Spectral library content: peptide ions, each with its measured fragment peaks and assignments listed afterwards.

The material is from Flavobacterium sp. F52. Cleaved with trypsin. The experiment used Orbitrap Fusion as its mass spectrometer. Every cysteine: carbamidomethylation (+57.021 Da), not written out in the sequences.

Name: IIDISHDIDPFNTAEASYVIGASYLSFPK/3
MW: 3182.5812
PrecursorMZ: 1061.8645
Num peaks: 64
359.176 10
390.232 9
421.206 9 int(ASYV)
427.218 11
474.196 11 int(DPFN)
485.234 10
488.220 8
510.252 12
545.257 9
556.274 16
560.282 13 b(10)++
581.292 18
591.342 9 y(5)
599.305 11
660.295 11 int(PFNTAE)
682.321 8 b(12)-NH3++
690.844 20 b(12)++
720.348 9
732.359 20 b(13)-H2O++
741.361 27 b(13)++
741.864 37 b(13)++ isotope
755.370 9
768.374 13 b(14)-NH3++
769.375 13
776.881 25 b(14)++
800.359 9
806.882 11
820.388 8
832.402 9 b(15)-H2O++
832.897 15 b(15)-NH3++
841.405 44 b(15)++
841.444 58 y(7)
842.424 34
842.431 32
846.359 14
868.933 9
876.922 38 b(16)++
903.418 12
907.480 10 b(8)
911.431 45 b(17)-H2O++
912.465 25 y(8)
913.490 9
920.435 16 b(17)++
922.472 9
969.503 100 y(9)
985.967 9
992.963 17 b(18)-H2O++
993.471 25 b(18)-NH3++
1022.515 30 b(9)
1038.016 9
1039.689 10
1051.513 9 b(19)++
1052.006 19 b(19)++ isotope
1053.987 9
1054.526 8
1063.504 43
1064.044 17
1064.524 19
1064.574 25 y(10)-H2O
1082.586 47 y(10)
1084.596 22
1108.544 12
1182.676 13
1183.661 9
Certainty: confident, 99%

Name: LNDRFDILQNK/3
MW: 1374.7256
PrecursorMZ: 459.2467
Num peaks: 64
226.119 2
261.159 3
351.435 2
356.198 3
371.200 6 y(3)-H2O
372.187 16 y(3)-NH3
372.668 4 b(6)-NH3++
381.181 4 b(6)++
389.212 9 y(3)
391.210 3
407.580 2
415.717 3
430.525 2
436.539 2
443.227 2
450.880 3
453.172 3
453.914 2
460.880 5
467.261 2
472.252 2
502.255 2
502.298 23 y(4)
517.292 3 y(8)++
518.291 4
533.246 2 int(NDRF)
534.233 3 int(DRFD)
535.243 3
545.235 2
555.757 2
556.287 2
558.302 2
563.338 2
574.805 28 y(9)++
579.798 7
582.266 3
597.290 2
601.265 2
602.805 2
606.799 3 b(10)-NH3++
614.299 2
614.800 6
615.380 9 y(5)
616.396 2
623.312 22 y(10)-NH3++
628.829 3
631.242 6
631.825 100 y(10)++
637.313 6
646.334 3 b(5)
647.308 4
648.273 12
666.311 2
730.406 5 y(6)
744.326 6 b(6)-NH3
761.356 35 b(6)
846.445 4 a(7)
857.422 3
858.407 3
874.440 18 b(7)
876.459 4
888.452 3
1002.502 7
1100.481 2
Certainty: confident, 99%